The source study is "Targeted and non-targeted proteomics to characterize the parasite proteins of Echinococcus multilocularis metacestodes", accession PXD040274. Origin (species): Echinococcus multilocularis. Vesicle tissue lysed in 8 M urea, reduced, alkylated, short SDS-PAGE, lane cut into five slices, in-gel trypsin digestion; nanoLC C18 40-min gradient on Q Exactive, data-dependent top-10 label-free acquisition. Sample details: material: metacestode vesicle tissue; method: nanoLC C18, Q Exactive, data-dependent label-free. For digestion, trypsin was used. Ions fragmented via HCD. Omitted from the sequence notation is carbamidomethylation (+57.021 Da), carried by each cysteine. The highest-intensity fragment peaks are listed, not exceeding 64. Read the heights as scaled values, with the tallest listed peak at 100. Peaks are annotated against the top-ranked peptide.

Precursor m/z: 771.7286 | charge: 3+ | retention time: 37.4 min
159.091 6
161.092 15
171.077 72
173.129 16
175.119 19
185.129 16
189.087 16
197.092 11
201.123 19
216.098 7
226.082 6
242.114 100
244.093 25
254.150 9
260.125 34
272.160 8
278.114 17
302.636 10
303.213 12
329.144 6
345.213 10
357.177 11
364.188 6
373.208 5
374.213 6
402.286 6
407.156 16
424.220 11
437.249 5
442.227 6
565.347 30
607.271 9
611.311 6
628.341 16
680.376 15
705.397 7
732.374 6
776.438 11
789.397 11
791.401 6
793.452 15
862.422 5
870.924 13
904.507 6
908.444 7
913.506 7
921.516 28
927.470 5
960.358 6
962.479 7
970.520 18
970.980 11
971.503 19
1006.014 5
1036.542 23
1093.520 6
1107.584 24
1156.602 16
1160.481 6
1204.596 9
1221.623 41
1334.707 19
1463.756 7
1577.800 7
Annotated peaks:
a2: 161.09
b2-H2O: 171.08
IS-CO internal: 173.13
AI internal: 185.13
b2: 189.09
IS internal: 201.12
NE-CO internal: 216.10
NE-H2O internal: 226.08
b3-H2O: 242.11
NE internal: 244.09
AIS-H2O internal: 254.15
b3: 260.13
AIS internal: 272.16
YN internal: 278.11
y2: 303.21
a4: 345.21
NEL internal: 357.18
SLY internal: 364.19
b4: 373.21
y3: 402.29
YNE internal: 407.16
b5-H2O: 442.23
y4: 565.35
y10++: 611.31
y5: 680.38
y12++: 732.37
y6-NH3: 776.44
y13++: 789.40
y6: 793.45
y14-NH3++: 862.42
y14++: 870.92
y7: 921.52
y15++: 927.47
y16-NH3++: 962.48
y16++: 970.98
y8: 1036.54
y9: 1107.58
y10-NH3: 1204.60
y10: 1221.62
y11: 1334.71
y12: 1463.76
y13: 1577.80
Peptide matches:
* STAISLYNELNADQLDYVRK (confidence 0.99)
Modifications: none
Formula: C101H161N27O35
Calculated monoisotopic mass: 2312.1648 Da
Error: -0.4 ppm
Intensity explained: 78%
Bonds covered: 17 of 19
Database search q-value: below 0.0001
Protein match: Elongation factor 2 (EmuJ_000865300, A0A068Y960)
Organism: Echinococcus multilocularis